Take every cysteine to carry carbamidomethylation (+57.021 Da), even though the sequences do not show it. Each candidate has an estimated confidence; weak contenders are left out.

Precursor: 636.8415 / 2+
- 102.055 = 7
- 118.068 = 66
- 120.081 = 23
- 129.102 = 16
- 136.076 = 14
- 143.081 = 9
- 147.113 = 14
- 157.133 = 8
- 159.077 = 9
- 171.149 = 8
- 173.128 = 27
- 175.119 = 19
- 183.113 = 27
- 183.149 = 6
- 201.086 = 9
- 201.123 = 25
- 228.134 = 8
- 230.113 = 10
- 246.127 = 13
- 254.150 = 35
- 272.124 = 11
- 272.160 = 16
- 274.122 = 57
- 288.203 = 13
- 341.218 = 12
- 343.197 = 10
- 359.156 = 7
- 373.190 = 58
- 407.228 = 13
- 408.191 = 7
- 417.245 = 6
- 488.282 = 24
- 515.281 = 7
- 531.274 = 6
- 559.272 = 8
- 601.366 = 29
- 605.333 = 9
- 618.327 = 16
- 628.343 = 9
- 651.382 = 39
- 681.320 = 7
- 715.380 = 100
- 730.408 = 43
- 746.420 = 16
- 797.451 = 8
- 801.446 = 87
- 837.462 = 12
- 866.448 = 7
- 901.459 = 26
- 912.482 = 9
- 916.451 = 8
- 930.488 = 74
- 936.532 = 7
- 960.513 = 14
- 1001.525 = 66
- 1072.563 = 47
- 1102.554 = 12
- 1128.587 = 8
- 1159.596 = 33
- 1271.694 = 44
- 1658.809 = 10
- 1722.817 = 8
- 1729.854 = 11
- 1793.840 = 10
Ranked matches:
* LSAAEAEIAELR	99%
Modifications: none; Molecular formula: C54H93N15O20; Theoretical neutral mass: 1271.6721 Da; Precursor error: -2.9 ppm; Intensity explained: 47%; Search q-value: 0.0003
Fragment annotation:
- 102.055 = 7 immonium E
- 118.068 = 66 unknown
- 120.081 = 23 unknown
- 129.102 = 16 unknown
- 136.076 = 14 unknown
- 143.081 = 9 int AA
- 147.113 = 14 unknown
- 157.133 = 8 unknown
- 159.077 = 9 int SA
- 171.149 = 8 unknown
- 173.128 = 27 a2
- 175.119 = 19 y1
- 183.113 = 27 b2-18
- 183.149 = 6 unknown
- 201.086 = 9 int AE
- 201.123 = 25 b2
- 228.134 = 8 unknown
- 230.113 = 10 int SAA
- 246.127 = 13 unknown
- 254.150 = 35 b3-18
- 272.124 = 11 int AAE
- 272.160 = 16 b3
- 274.122 = 57 unknown
- 288.203 = 13 y2
- 341.218 = 12 unknown
- 343.197 = 10 b4
- 359.156 = 7 int SAAE
- 373.190 = 58 unknown
- 407.228 = 13 unknown
- 408.191 = 7 unknown
- 417.245 = 6 y3
- 488.282 = 24 y4
- 515.281 = 7 unknown
- 531.274 = 6 unknown
- 559.272 = 8 unknown
- 601.366 = 29 y5
- 605.333 = 9 unknown
- 618.327 = 16 unknown
- 628.343 = 9 unknown
- 651.382 = 39 unknown
- 681.320 = 7 unknown
- 715.380 = 100 unknown
- 730.408 = 43 y6
- 746.420 = 16 unknown
- 797.451 = 8 unknown
- 801.446 = 87 y7
- 837.462 = 12 unknown
- 866.448 = 7 unknown
- 901.459 = 26 unknown
- 912.482 = 9 y8-18
- 916.451 = 8 unknown
- 930.488 = 74 y8
- 936.532 = 7 unknown
- 960.513 = 14 unknown
- 1001.525 = 66 y9
- 1072.563 = 47 y10
- 1102.554 = 12 unknown
- 1128.587 = 8 unknown
- 1159.596 = 33 y11
- 1271.694 = 44 unknown
- 1658.809 = 10 unknown
- 1722.817 = 8 unknown
- 1729.854 = 11 unknown
- 1793.840 = 10 unknown

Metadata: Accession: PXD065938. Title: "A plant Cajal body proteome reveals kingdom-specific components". Derived from Nicotiana benthamiana. The sample: material: leaf nuclear fractions and isolated Cajal bodies; extract: fluorescence-activated sorted nuclei and particles, crosslink reversed; method: label-free, Orbitrap Exploris 480, top20 HCD; pooled peak list. Cleaved with trypsin. The software merged each recognised isotope cluster into one peak at charge 1.